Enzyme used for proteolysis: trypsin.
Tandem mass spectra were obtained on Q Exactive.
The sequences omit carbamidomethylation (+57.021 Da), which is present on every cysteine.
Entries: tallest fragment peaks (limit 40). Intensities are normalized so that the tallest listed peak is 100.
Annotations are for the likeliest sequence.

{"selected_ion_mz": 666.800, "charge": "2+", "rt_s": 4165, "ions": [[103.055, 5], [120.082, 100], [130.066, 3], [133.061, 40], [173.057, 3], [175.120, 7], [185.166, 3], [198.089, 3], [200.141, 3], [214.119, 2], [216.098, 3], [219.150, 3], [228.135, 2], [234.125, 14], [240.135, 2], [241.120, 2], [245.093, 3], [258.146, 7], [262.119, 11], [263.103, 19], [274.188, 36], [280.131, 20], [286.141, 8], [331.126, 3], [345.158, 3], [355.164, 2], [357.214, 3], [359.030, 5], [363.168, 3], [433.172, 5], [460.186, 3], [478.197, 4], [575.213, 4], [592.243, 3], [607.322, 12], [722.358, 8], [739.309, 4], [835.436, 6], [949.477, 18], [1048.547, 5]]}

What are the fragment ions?
133.061: y1
280.131: y2
262.119: b2
363.168: b3
478.197: b4
592.243: b5
739.309: b6
263.103: y2-NH3
245.093: b2-NH3
345.158: b3-H2O
460.186: b4-H2O
575.213: b5-NH3
234.125: a2
198.089: int(NT-H2O)
216.098: int(NT)
331.126: int(TDN)
120.082: imm F

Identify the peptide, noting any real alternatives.
NFTDNFNTVFN
ID confidence: secure, 99%
Lower-ranked matches: none found

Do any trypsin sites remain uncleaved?
No site was missed.